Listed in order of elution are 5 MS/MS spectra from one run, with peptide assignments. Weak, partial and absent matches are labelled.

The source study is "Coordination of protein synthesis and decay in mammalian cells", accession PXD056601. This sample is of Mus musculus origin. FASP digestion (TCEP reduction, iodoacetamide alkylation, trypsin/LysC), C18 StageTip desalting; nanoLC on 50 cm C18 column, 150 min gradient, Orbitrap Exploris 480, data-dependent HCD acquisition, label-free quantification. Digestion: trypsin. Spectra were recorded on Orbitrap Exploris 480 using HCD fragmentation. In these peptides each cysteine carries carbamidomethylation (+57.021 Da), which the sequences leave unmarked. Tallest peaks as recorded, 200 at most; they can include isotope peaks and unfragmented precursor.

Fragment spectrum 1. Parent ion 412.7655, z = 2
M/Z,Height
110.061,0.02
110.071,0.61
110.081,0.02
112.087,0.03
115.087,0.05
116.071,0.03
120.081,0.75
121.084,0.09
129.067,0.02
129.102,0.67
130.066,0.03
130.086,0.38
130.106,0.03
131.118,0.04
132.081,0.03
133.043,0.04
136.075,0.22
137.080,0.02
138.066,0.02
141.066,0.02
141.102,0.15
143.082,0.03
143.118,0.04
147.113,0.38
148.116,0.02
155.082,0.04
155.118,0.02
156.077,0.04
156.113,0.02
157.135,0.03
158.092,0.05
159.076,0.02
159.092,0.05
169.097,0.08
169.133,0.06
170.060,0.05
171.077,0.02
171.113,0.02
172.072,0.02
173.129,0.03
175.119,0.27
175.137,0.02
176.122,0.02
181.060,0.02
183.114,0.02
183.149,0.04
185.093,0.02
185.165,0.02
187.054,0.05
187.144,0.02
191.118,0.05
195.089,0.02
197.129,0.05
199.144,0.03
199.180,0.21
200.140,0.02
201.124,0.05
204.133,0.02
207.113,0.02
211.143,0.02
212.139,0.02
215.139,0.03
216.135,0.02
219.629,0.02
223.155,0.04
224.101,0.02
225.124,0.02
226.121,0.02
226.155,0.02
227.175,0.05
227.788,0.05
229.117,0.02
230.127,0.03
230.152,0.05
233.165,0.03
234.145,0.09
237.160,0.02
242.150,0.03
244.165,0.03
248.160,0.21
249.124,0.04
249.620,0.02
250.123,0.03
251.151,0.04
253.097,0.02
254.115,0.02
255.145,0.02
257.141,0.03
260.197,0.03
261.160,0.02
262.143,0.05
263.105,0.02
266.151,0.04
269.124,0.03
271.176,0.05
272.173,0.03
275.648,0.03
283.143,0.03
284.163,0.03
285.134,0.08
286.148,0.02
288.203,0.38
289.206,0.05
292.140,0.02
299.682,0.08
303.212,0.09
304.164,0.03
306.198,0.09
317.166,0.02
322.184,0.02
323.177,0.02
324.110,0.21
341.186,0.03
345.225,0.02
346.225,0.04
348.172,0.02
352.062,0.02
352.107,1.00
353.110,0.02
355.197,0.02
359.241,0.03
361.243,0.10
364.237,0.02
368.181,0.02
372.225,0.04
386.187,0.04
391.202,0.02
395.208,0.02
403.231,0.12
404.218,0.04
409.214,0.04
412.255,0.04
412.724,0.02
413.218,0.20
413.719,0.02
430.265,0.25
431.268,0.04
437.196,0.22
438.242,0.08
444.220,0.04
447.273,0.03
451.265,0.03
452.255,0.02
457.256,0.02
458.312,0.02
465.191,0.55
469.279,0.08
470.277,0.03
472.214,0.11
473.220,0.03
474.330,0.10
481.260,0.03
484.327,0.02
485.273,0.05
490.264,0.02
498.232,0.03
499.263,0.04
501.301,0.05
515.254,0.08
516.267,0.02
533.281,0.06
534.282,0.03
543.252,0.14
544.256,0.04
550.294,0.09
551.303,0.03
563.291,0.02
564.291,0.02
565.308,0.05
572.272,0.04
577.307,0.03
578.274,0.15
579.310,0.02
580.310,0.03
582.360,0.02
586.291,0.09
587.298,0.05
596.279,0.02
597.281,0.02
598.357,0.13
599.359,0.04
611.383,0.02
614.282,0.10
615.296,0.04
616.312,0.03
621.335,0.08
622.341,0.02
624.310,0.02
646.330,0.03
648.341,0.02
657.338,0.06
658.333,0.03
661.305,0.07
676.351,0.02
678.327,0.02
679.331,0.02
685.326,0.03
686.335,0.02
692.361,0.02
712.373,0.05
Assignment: LLPAPVSK (confidence 0.65); alternatively something unlisted (confidence 0.35)
Fragment ions: 129.102 y1-H2O, 130.086 y1-NH3, 130.106 y1-H2O isotope, 147.113 y1, 148.116 y1 isotope, 199.180 a2, 216.135 y2-H2O, 227.175 b2, 234.145 y2, 242.150 y5-H2O 2+, 299.682 y6 2+, 412.255 y4-H2O, 430.265 y4, 431.268 y4 isotope, 501.301 y5, 598.357 y6, 599.359 y6 isotope

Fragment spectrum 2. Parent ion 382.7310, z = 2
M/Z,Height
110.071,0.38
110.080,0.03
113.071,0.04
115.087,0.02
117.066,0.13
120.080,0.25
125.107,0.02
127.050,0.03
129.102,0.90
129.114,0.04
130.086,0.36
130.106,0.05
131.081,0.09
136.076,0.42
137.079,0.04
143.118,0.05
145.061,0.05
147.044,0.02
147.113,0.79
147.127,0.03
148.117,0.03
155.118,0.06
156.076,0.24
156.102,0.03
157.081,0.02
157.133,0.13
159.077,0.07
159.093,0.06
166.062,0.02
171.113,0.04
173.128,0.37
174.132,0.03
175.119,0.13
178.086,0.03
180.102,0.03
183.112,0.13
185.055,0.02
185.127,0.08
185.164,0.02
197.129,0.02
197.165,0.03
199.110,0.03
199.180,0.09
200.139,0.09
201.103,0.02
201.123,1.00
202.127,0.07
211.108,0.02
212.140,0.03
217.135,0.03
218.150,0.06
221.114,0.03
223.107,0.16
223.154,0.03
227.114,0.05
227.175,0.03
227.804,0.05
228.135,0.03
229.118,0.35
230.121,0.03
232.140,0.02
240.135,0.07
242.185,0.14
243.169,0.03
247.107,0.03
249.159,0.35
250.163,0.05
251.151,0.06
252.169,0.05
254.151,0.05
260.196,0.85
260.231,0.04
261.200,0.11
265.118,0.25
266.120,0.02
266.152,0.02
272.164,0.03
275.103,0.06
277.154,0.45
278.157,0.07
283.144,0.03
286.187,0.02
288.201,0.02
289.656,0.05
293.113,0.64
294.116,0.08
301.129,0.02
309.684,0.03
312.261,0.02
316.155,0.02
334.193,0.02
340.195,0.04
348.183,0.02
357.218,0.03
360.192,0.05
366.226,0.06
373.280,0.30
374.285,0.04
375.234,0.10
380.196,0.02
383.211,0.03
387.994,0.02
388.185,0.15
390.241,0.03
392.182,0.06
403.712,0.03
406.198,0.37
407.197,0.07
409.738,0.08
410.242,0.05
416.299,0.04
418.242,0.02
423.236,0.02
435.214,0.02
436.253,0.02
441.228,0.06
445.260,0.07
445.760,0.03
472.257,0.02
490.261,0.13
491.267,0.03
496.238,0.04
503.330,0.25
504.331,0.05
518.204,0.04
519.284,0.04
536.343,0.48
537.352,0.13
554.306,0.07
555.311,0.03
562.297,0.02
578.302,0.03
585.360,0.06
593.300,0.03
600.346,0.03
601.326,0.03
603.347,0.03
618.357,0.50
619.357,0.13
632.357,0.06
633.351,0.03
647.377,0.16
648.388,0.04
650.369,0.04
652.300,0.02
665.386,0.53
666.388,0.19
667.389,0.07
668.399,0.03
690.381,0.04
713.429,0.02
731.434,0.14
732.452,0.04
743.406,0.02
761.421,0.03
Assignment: no peptide assigned

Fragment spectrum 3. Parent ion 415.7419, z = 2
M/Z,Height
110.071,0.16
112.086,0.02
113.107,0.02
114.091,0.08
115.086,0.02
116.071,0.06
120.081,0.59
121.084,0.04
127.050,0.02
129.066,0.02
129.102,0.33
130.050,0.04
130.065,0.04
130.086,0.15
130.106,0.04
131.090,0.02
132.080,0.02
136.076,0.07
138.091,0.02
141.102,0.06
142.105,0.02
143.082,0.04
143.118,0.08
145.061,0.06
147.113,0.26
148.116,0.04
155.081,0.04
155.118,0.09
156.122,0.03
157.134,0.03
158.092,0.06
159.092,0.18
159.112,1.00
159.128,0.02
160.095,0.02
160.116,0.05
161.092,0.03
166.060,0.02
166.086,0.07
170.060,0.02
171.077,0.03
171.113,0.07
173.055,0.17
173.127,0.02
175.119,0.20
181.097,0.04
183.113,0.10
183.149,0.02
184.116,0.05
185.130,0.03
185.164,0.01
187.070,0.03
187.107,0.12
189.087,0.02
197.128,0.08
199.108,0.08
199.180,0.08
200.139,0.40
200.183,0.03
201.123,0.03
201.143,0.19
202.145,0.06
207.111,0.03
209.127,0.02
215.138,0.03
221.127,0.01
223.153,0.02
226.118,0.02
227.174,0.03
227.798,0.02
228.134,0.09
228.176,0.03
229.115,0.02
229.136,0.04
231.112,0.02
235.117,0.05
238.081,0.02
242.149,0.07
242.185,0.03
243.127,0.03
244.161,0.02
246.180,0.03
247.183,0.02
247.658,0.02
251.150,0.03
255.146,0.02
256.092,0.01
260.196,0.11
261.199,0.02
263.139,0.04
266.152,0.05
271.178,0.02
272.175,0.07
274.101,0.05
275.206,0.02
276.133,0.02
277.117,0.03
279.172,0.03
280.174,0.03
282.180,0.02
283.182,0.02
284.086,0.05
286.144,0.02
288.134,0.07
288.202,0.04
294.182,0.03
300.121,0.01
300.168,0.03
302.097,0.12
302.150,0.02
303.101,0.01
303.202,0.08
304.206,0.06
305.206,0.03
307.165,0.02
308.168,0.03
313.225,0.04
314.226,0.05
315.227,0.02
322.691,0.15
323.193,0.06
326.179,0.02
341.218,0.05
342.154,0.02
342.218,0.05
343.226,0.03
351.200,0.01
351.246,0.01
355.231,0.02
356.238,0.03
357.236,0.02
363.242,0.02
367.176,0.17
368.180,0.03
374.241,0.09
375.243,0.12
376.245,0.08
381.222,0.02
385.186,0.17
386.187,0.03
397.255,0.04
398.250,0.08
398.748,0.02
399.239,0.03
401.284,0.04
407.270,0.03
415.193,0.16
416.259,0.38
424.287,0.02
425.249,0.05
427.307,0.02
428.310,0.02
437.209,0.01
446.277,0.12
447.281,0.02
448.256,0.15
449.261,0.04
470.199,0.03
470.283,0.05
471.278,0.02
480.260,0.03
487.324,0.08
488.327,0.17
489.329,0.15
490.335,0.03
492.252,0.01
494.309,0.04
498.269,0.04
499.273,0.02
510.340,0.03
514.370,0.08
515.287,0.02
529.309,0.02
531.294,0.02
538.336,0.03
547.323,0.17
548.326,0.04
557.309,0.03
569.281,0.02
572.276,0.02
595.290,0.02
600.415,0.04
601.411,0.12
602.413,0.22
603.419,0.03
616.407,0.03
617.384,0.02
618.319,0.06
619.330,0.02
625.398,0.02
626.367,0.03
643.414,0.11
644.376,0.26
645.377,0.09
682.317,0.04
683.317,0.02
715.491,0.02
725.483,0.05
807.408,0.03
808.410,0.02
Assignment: none found

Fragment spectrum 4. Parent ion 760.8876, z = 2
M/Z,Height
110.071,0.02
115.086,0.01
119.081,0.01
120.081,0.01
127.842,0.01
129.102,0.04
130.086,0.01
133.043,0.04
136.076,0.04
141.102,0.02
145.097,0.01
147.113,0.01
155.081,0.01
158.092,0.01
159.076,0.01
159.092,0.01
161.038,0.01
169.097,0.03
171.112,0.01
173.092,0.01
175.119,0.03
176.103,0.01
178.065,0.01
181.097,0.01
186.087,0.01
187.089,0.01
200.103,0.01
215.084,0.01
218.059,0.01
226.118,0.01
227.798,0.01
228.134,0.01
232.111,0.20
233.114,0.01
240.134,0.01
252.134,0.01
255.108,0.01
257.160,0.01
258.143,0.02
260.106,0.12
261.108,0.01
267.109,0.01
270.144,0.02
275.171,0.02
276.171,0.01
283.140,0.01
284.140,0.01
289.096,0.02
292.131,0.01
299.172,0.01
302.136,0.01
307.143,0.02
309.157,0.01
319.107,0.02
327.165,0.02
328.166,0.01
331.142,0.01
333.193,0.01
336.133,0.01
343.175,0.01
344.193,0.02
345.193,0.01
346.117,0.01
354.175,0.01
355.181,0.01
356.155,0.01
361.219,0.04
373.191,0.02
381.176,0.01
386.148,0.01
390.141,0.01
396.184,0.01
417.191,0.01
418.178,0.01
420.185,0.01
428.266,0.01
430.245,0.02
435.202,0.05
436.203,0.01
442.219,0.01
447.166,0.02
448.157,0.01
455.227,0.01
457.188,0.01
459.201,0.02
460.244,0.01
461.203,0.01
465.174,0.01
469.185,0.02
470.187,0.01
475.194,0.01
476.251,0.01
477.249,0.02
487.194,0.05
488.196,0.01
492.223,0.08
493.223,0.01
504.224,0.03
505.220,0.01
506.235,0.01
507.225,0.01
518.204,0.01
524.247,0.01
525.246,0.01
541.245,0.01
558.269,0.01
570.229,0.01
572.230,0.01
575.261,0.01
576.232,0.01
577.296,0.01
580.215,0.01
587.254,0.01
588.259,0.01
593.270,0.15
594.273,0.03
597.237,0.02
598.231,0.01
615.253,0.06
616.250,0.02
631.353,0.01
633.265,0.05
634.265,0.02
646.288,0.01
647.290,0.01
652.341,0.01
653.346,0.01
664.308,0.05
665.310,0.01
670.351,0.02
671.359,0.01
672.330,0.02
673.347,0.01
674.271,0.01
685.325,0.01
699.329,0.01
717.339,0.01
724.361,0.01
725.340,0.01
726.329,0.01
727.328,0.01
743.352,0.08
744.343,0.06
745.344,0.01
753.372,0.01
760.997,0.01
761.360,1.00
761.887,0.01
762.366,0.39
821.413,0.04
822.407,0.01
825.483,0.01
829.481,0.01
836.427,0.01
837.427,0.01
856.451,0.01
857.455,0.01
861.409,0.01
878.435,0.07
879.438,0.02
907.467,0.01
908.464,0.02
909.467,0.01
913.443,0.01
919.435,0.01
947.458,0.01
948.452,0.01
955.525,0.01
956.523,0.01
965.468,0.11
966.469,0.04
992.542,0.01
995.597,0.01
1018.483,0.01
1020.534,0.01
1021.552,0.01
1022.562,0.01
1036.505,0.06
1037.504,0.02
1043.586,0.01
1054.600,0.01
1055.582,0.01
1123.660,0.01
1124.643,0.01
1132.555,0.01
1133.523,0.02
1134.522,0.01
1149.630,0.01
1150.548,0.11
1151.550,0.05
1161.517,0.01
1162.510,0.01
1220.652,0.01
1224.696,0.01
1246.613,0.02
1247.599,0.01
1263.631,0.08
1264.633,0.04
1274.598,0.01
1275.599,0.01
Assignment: not identified
Seems to contain ions of: CVINASGPFTDSVR (2+, m/z 761.87): 175.119 y1, 260.106 b2, 361.219 y3, 373.191 b3, 558.269 b5, 577.296 y5, 724.361 y6, 821.413 y7, 878.435 y8, 965.468 y9, 1036.505 y10, 1150.548 y11, 1263.631 y12

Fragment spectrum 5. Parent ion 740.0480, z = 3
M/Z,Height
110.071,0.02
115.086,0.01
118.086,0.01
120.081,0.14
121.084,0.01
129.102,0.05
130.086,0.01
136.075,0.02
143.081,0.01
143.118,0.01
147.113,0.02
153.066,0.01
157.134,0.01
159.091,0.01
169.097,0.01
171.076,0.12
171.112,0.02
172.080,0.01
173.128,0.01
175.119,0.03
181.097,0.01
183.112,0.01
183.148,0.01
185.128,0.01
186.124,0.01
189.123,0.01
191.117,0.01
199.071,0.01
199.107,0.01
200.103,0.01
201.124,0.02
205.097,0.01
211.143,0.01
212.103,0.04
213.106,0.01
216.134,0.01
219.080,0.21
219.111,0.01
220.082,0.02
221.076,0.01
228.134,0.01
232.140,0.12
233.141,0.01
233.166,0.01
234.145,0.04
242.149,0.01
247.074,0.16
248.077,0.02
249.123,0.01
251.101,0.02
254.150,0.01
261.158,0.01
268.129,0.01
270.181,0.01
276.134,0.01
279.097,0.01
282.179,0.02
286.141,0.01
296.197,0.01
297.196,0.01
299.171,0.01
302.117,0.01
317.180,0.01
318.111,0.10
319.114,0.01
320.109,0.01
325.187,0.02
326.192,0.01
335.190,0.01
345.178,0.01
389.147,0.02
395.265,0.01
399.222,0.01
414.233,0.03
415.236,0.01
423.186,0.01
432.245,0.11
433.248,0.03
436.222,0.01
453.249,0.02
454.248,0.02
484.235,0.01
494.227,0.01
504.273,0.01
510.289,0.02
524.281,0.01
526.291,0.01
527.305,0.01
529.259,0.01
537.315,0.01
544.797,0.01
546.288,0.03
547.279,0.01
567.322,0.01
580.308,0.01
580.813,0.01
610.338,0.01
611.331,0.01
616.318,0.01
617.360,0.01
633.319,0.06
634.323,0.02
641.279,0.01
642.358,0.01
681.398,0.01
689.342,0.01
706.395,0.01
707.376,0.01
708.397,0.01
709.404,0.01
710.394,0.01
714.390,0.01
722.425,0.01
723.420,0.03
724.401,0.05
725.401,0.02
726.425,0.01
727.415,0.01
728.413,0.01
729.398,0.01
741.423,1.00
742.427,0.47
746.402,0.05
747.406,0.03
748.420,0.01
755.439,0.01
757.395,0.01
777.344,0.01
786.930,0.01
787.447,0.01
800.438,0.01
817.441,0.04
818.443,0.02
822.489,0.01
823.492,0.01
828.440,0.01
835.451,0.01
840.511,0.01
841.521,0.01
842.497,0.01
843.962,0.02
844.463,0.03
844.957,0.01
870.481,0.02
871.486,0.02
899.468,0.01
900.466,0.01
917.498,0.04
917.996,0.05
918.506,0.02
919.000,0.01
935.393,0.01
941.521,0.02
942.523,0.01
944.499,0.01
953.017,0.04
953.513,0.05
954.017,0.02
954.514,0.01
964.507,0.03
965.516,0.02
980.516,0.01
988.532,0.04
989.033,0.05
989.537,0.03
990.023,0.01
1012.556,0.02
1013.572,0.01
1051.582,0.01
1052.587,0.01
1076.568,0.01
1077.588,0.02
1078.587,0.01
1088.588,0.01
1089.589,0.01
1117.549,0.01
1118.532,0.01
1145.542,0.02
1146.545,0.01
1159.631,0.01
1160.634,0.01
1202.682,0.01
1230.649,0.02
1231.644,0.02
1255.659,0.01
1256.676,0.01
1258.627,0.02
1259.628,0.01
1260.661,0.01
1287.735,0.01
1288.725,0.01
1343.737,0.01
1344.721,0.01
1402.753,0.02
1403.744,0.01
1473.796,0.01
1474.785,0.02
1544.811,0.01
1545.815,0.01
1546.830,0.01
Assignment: not identified